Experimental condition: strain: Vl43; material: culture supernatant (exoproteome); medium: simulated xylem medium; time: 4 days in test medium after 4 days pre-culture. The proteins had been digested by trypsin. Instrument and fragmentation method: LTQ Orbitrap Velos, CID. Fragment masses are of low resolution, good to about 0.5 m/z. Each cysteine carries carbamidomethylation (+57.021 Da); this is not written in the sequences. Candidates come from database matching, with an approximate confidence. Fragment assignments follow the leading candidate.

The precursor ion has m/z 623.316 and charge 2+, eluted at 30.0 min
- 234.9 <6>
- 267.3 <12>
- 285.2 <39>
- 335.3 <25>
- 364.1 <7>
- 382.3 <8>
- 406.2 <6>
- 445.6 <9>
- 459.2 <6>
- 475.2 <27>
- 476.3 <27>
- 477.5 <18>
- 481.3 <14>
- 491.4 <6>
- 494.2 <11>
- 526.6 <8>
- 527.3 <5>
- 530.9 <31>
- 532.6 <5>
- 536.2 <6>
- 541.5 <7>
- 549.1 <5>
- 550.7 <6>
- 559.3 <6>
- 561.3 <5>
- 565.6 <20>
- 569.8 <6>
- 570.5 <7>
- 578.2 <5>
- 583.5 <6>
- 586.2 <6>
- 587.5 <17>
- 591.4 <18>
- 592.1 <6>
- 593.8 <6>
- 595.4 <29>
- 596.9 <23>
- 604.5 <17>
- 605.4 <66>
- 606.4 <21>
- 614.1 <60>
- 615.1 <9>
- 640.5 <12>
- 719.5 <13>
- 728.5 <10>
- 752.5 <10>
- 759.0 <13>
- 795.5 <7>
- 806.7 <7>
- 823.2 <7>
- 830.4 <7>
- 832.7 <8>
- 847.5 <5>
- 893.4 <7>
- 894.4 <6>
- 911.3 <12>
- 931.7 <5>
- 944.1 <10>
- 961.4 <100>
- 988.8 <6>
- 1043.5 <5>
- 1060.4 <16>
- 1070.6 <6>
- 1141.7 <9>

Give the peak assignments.
y3 335.3; y4 406.2; y7 719.5; y8 847.5; y9 961.4; y9 2+ 481.3; y10 1060.4; y10 2+ 530.9; b3 285.2; b5 527.3; b6 640.5; b9 911.3; y10-NH3 1043.5; b3-H2O 267.3; b4-NH3 382.3; b7-NH3 752.5; b9-H2O 893.4; prec-H2O 2+ 614.1

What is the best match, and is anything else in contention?
NAVNQLEAAGMK
Estimated confidence: almost certain